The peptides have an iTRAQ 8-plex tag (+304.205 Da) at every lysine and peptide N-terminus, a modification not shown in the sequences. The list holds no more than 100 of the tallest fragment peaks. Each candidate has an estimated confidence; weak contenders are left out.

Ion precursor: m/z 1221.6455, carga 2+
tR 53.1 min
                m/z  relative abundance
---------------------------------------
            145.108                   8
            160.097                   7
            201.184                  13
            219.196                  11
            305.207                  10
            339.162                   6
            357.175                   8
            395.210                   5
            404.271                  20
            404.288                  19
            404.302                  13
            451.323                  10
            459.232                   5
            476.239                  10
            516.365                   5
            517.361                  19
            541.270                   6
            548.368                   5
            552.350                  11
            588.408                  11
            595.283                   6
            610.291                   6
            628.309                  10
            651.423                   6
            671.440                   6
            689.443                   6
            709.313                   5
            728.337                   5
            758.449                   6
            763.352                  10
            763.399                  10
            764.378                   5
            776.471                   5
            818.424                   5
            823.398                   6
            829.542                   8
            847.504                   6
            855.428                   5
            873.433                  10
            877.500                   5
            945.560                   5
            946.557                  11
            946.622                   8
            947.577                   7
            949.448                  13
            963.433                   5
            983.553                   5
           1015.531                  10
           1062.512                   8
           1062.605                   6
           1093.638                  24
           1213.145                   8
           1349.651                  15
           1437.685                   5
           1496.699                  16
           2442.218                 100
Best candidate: VIATSAVFGTEIWPAAEYGR, very high
Modified residues: only the fixed ones | Formula: C106[13C]7H172N27[15N]O32 | Monoisotopic mass: 2441.2898 Da | Measured neutral mass: 2441.276 Da | Stretches of unproven order: G9-E11, W13-A15, A16-E17, Y18-R20
Fragment annotation:
395.210 → y3
404.288 → b1
517.361 → b2
588.408 → b3
595.283 → y5
671.440 → b4-18
689.443 → b4
776.471 → b5
847.504 → b6
949.448 → y8
1062.512 → y9
1093.638 → b8
1213.145 → p-17^2
1349.651 → y12
1496.699 → y13

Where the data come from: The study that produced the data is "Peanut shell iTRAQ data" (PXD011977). organism=Arachis hypogaea. Sample details: run type: fraction series; material: shell; extract: high-pH reversed-phase peptide fraction; itraq channels: mixed treatment conditions. The proteins were cleaved with trypsin. Data acquired on TripleTOF 5600.